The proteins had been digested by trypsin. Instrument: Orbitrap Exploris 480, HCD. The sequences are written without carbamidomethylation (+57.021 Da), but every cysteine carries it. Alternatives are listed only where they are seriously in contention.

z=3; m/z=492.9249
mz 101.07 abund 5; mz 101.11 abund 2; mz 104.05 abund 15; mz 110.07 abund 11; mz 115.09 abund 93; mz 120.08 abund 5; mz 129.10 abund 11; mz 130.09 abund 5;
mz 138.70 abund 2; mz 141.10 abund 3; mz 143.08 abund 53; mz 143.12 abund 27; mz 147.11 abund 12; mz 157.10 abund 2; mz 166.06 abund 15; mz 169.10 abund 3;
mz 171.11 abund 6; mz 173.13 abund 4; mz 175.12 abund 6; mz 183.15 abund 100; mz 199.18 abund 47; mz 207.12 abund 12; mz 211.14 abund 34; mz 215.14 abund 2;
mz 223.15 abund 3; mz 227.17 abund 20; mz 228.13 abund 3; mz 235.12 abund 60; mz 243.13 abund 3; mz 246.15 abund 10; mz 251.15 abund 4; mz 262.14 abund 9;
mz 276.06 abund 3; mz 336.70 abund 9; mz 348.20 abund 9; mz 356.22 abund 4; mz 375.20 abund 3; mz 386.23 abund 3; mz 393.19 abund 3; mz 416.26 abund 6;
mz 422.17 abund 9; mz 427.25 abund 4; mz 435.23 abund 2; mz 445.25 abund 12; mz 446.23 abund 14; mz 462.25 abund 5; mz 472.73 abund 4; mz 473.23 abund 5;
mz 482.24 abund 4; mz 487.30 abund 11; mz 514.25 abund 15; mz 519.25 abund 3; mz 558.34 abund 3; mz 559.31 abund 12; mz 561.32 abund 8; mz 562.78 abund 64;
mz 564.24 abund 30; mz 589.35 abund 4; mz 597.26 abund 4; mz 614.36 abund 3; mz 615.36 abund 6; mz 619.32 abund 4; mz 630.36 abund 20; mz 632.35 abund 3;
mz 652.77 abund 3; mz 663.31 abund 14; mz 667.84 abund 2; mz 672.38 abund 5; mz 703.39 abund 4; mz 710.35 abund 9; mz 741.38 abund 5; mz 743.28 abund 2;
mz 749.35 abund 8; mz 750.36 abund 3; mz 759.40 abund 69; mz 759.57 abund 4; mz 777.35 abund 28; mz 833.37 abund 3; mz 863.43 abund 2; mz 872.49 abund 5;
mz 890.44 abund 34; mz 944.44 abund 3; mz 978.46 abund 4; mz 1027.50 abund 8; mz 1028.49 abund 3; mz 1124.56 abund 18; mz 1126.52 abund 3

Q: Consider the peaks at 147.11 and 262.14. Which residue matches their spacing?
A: Peak-to-peak difference 115.03; matches aspartate (D), residue mass 115.03.

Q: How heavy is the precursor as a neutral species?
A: 1475.753 Da, calculated as (m/z − 1.00728) × 3.

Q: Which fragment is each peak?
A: 147.11 = y1, 262.14 = y2, 422.17 = y3, 564.24 = y5, 663.31 = y6, 777.35 = y7, 890.44 = y8, 1027.50 = y9, 514.25 = y9++, 1124.56 = y10, 562.78 = y10++, 619.32 = y11++, 667.84 = y12++, 143.08 = b2, 129.10 = y1-H2O, 130.09 = y1-NH3, 115.09 = a2, 348.20 = internal-IPH, 445.25 = internal-PIPH, 462.25 = internal-PHLN, 558.34 = internal-PIPHL, 561.32 = internal-PHLNV, 632.35 = internal-PHLNVA, 672.38 = internal-PIPHLN, 101.11 = imm K, 110.07 = imm H

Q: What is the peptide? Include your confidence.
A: AAPIPHLNVAACDK (prob. 99%)
Probably co-isolated: IIEAIAEAR [z=2] - 175.12 = y1, 227.17 = b2, 246.15 = y2, 356.22 = b3, 375.20 = y3, 427.25 = b4, 446.23 = y4, 559.31 = y5, 630.36 = y6, 759.40 = y7, 872.49 = y8